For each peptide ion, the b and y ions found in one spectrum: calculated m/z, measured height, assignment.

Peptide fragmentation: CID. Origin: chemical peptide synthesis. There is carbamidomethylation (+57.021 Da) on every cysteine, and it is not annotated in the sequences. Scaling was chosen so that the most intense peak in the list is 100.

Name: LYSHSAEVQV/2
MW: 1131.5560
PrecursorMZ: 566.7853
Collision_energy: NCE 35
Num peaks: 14
246.145 7 y2
277.155 2 b2
345.213 4 y3
394.682 1 b7^2
444.217 8 b8^2
501.246 2 b4
508.246 100 b9^2
510.243 2 y9^2
545.293 2 y5
659.315 2 b6
788.357 12 b7
856.416 3 y8
887.426 25 b8
1015.484 5 b9

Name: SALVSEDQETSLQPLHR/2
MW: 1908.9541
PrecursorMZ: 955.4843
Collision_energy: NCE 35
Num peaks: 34
272.160 1 b3
312.178 5 y2
371.229 4 b4
425.262 2 y3
458.261 2 b5
522.315 100 y4
587.304 2 b6
604.823 2 y10^2
650.373 31 y5
662.336 2 y11^2
702.330 6 b7
726.857 2 y12^2
763.457 14 y6
770.374 18 y13^2
819.908 7 y14^2
830.389 3 b8
850.489 23 y7
868.429 1 b16^2
876.450 13 y15^2
911.968 2 y16^2
951.537 2 y8
959.432 2 b9
1060.479 6 b10
1080.580 14 y9
1147.511 3 b11
1208.638 28 y10
1260.595 7 b12
1323.665 15 y11
1388.654 13 b13
1452.708 6 y12
1539.740 19 y13
1598.791 1 b15
1638.808 1 y14
1735.850 8 b16

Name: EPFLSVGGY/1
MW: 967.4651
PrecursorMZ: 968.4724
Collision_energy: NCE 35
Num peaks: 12
296.124 11 y3
374.171 3 b3
395.193 22 y4
482.225 54 y5
487.255 41 b4
574.287 35 b5
595.309 54 y6
673.356 100 b6
730.377 49 b7
742.377 38 y7
787.398 59 b8
839.430 8 y8

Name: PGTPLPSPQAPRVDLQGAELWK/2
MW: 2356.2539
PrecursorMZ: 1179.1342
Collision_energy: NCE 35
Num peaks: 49
333.192 3 y2
446.276 11 y3
466.266 11 b5
563.319 2 b6
575.319 9 y4
600.330 3 b12^2
646.356 6 y5
649.864 1 b13^2
650.351 4 b7
703.377 16 y6
706.388 2 y12^2
707.378 2 b14^2
747.404 1 b8
763.920 1 b15^2
805.936 1 y14^2
827.949 7 b16^2
831.436 5 y7
854.462 7 y15^2
856.460 3 b17^2
875.462 3 b9
891.979 8 b18^2
897.979 2 y16^2
944.520 75 y8
946.499 79 b10
956.500 28 b19^2
1003.047 2 y18^2
1013.042 47 b20^2
1043.552 8 b11
1051.573 90 y19^2
1059.547 20 y9
1102.097 25 y20^2
1106.081 42 b21^2
1130.608 17 y21^2
1158.615 14 y10
1199.653 5 b12
1298.722 7 b13
1314.716 3 y11
1411.769 31 y12
1413.749 100 b14
1482.806 19 y13
1526.833 17 b15
1610.865 3 y14
1654.891 27 b16
1707.918 34 y15
1711.913 9 b17
1782.950 16 b18
1794.950 7 y16
1892.002 64 y17
1911.992 28 b19